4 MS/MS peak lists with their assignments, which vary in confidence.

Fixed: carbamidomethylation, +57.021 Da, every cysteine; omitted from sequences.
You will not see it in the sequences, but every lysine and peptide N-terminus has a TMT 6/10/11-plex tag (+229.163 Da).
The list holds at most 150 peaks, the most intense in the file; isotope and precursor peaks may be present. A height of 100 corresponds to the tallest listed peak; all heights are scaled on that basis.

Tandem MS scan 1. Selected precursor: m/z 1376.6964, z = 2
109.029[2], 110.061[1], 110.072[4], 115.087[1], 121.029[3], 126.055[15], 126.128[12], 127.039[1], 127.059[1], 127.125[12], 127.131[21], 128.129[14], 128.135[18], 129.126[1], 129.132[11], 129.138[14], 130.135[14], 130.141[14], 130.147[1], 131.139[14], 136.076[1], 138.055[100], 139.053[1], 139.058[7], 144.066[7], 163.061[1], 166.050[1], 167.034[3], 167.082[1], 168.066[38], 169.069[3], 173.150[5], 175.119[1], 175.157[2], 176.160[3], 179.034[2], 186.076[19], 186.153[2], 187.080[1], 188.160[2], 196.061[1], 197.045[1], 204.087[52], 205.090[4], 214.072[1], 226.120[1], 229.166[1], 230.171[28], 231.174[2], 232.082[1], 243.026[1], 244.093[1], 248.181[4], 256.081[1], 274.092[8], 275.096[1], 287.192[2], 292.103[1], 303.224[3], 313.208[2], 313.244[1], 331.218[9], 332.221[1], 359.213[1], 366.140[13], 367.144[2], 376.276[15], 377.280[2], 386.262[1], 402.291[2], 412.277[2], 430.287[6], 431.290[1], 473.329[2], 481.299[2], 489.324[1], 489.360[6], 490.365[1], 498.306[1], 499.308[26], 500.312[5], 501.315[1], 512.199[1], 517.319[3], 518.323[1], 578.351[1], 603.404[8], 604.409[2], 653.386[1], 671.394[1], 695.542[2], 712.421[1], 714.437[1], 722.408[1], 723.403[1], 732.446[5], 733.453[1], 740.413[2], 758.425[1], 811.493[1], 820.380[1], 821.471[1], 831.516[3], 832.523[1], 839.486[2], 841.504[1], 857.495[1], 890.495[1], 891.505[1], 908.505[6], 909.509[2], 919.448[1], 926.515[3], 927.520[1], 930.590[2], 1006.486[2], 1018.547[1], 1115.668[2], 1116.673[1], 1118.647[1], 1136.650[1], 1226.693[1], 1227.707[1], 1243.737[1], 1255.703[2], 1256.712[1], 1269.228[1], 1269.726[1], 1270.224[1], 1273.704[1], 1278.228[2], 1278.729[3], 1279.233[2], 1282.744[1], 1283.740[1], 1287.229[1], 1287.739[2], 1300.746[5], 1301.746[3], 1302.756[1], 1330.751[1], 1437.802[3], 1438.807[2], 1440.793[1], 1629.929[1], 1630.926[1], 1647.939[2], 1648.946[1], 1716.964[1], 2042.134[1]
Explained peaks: nothing assigned
Proposed peptide: no peptide assigned

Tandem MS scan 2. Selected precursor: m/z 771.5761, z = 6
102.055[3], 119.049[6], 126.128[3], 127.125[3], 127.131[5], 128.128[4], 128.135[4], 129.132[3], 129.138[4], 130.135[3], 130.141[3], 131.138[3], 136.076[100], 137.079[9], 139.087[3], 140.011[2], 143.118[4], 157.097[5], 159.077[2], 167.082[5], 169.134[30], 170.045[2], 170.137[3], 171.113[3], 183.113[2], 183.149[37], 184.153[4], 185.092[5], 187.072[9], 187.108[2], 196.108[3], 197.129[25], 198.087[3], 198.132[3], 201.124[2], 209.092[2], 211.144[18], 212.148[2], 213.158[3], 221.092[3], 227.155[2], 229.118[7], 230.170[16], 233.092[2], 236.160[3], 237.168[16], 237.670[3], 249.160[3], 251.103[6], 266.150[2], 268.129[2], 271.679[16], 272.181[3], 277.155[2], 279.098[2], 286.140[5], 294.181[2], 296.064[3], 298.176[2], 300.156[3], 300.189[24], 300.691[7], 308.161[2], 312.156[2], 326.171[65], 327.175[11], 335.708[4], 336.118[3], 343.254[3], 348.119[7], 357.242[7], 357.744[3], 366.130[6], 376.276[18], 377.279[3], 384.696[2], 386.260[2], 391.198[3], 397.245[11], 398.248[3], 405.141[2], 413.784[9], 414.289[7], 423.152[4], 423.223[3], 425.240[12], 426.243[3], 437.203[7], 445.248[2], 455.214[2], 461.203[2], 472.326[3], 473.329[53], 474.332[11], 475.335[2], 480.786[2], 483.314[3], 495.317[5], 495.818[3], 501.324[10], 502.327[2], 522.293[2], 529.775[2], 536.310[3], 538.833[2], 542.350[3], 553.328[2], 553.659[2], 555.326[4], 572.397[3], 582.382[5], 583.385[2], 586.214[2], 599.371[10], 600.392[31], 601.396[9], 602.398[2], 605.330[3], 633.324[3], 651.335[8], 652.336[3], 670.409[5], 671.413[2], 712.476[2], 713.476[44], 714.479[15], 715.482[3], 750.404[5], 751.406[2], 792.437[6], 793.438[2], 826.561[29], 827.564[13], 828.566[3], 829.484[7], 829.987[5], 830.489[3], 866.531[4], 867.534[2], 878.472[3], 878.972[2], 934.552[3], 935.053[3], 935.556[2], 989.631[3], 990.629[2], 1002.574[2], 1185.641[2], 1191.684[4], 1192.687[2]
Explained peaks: nothing assigned
Proposed peptide: unassigned

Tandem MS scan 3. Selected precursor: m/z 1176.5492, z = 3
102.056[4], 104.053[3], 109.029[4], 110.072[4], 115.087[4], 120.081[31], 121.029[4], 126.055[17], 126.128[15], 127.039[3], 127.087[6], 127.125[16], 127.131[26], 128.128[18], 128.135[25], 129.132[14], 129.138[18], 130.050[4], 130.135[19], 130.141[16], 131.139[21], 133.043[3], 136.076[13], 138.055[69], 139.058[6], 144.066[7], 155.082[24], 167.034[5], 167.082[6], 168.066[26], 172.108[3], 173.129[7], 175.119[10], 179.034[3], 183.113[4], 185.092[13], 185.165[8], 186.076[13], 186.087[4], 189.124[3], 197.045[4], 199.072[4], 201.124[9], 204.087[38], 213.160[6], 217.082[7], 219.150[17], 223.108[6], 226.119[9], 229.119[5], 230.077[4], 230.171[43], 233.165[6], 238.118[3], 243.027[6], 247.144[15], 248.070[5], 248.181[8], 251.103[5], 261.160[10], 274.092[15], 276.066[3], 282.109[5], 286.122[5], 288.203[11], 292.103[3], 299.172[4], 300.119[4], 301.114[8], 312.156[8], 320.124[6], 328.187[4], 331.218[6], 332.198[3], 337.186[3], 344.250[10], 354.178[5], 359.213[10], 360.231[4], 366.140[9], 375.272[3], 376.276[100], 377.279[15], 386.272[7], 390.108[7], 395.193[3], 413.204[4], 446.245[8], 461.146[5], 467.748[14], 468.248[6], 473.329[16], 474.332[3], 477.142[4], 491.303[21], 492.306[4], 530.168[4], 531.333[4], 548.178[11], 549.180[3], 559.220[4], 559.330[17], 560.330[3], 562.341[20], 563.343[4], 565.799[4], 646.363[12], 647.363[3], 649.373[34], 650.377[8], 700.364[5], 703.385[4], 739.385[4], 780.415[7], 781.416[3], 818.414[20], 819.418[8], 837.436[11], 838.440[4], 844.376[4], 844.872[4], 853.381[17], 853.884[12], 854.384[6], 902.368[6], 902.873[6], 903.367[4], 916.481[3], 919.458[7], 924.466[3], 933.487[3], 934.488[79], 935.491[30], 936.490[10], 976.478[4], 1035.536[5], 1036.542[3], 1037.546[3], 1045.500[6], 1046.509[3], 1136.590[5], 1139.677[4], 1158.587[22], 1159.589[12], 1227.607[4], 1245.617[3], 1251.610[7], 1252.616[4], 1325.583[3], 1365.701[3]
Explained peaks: nothing assigned
Proposed peptide: none found

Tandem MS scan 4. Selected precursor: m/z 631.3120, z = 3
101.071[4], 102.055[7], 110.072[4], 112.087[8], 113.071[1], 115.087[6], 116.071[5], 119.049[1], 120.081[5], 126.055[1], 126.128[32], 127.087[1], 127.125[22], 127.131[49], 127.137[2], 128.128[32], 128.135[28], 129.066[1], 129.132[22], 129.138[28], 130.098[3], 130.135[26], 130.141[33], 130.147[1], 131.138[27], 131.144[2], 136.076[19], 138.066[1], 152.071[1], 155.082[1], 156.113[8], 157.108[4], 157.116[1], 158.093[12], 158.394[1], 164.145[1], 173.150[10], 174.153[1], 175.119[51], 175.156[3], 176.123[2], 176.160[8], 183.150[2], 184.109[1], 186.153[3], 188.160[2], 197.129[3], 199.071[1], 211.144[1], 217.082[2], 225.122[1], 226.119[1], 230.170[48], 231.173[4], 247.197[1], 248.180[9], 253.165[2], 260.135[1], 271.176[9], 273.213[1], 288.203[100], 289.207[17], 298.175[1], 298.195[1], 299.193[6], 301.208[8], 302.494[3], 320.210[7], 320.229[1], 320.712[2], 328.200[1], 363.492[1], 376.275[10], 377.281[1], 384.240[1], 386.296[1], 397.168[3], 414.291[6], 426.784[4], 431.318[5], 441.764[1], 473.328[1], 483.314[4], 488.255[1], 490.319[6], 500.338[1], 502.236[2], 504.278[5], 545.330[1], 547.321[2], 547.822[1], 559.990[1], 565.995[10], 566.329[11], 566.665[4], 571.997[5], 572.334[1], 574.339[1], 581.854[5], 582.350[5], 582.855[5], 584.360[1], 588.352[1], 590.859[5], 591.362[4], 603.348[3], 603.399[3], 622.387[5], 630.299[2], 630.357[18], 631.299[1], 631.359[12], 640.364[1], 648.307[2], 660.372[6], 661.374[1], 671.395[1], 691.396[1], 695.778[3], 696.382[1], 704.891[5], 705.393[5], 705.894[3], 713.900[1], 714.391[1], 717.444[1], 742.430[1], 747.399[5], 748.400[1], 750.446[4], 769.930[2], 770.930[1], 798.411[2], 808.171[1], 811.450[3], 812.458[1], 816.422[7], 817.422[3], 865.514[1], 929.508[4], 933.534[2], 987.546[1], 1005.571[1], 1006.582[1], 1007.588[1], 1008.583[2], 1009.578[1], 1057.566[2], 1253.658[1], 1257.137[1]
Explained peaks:
ion	m/z
immonium Q	101.071
immonium E	102.055
immonium R-NH3	112.087
tag reporter	126.128
tag reporter	127.125
tag reporter	127.131
tag reporter	127.137
tag reporter	128.128
tag reporter	128.135
tag reporter	129.132
tag reporter	129.138
tag reporter	130.135
tag reporter	130.141
tag reporter	130.147
tag reporter	131.138
tag reporter	131.144
y1-H2O	157.108
y1-NH3	158.093
y1	175.119
y1 13C	176.123
int SE-H2O	199.071
int SE	217.082
intact tag	230.170
intact tag 13C	231.173
y2-NH3	271.176
a1	273.213
y2	288.203
y2 13C	289.207
b1	301.208
b4-H3PO4 2+	320.210
b4-H3PO4 2+ 13C	320.712
b5-H3PO4 2+	384.240
a2	386.296
b2	414.291
b3-H3PO4	483.314
y4	504.278
y5	603.348
y6	660.372
y6 13C	661.374
y7	747.399
y7 13C	748.400
y8-H3PO4	816.422
y8-H3PO4 13C	817.422
y9-H3PO4	929.508
y10-H3PO4	1057.566
Proposed peptide: ALS[Phospho]RQLS[Phospho]SGVSEIR - very likely; ALS[Phospho]RQLSS[Phospho]GVSEIR - long shot
Localization is not certain.
Mass error: -1.4 ppm
Cleavages seen: 8 of 13
Taxon: Homo sapiens

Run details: Sampled organism(s): Homo sapiens. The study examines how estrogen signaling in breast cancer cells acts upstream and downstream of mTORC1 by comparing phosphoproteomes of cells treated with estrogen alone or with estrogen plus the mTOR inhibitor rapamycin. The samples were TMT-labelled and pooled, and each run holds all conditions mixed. Acquisition was done on Q Exactive.